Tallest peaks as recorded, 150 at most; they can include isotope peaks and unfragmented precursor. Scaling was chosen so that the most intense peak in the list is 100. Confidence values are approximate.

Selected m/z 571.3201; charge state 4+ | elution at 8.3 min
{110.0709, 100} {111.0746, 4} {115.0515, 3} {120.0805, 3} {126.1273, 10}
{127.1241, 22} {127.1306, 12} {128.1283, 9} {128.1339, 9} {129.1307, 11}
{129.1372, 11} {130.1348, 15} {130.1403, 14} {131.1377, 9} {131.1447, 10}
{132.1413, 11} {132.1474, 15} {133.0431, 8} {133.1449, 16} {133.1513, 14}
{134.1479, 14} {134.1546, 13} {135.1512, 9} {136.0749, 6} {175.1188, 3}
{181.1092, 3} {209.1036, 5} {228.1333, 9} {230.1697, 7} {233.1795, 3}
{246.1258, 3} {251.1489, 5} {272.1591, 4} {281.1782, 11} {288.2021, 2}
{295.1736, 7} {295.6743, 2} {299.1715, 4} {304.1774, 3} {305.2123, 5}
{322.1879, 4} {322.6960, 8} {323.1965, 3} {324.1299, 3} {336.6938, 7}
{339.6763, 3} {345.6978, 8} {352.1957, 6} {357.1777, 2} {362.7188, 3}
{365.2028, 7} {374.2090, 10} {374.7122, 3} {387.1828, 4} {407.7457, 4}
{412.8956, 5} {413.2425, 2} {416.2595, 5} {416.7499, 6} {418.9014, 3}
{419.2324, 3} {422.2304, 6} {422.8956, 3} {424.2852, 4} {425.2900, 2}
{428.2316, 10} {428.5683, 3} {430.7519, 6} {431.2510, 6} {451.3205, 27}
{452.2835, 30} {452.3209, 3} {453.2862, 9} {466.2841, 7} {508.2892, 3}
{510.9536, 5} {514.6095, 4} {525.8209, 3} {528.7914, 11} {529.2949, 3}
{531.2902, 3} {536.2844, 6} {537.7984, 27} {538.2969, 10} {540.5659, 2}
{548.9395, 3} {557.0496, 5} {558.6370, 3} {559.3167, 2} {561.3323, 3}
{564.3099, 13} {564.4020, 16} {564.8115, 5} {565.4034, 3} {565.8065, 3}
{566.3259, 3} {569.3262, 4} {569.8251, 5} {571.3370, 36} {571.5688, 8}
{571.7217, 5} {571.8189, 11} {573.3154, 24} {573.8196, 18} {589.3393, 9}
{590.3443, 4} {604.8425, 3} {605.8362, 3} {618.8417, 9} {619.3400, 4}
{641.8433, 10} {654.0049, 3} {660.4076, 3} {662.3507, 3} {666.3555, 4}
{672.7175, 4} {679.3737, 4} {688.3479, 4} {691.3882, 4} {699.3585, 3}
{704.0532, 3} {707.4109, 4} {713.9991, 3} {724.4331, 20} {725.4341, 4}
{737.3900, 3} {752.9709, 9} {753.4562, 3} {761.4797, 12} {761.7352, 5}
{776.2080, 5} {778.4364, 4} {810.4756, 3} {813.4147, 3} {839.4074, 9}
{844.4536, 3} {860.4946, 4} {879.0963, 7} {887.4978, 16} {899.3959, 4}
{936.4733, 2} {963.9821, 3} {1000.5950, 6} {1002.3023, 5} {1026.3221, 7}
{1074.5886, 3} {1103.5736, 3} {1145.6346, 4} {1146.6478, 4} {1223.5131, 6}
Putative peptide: [+304.2071]-FHTGLVDAHLYC[+57.0215]LK[+304.2071]
Confidence: 99%
Explained intensity: 67% | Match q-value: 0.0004 | Species: Homo sapiens
Fragment annotation:
immonium H 110.07
b1 452.28
y1 451.32
b7(2+) 537.80
b8(2+) 573.32
reporter 127.12
y3 724.43
b8(2+) 13C 573.82
y2 564.40
y4 887.50
reporter 133.14
reporter 130.13
reporter 132.15
reporter 130.14
reporter 134.15
reporter 133.15
reporter 134.15
b8-H2O(2+) 564.31
reporter 127.13
reporter 129.14
reporter 132.14
reporter 129.13
b7-H2O(2+) 528.79
reporter 131.14
b9(3+) 428.23
b7(2+) 13C 538.30
b4(2+) 374.21
b9(2+) 641.84
reporter 126.13
reporter 135.15
b1 13C 453.29
b2 589.34
reporter 128.13
reporter 131.14
reporter 128.13
b3(2+) 345.70
immonium C(cam) 133.04
b2(2+) 295.17
b4-H2O(2+) 365.20
b3-H2O(2+) 336.69
immonium Y 136.07
y5 1000.60
b5(2+) 13C 431.25
b5(2+) 430.75
int AH 209.10
y6(2+) 13C 569.83
intact tag 305.21
b8-H2O(2+) 13C 564.81
int HL 251.15
int AHL 322.19
y6(2+) 569.33
y3-NH3 707.41
a1 424.29
b8 1145.63
int TGL 272.16
b5 860.49
b8 13C 1146.65
y3 13C 725.43
immonium H 13C 111.07
b2 13C 590.34
b7-H2O(2+) 13C 529.29
b9(3+) 13C 428.57
b4(2+) 13C 374.71
int DAH 324.13
y7(2+) 604.84
y2 13C 565.40
b7 1074.59
y3(2+) 362.72
immonium F 120.08
y1 13C 452.32
int AH-CO 181.11
y8(2+) 662.35
b2(2+) 13C 295.67
a1 13C 425.29

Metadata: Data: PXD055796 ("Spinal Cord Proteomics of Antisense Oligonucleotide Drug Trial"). The sample material stems from Homo sapiens. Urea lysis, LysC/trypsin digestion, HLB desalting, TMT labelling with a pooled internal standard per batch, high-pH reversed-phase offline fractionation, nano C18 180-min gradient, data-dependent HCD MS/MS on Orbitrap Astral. The sample: run type: fraction series; material: spinal cord tissue; extract: high-pH reversed-phase peptide fraction; fraction: 23. Enzymatic digestion was performed using trypsin. Instrument: Orbitrap Astral (fragmentation by HCD).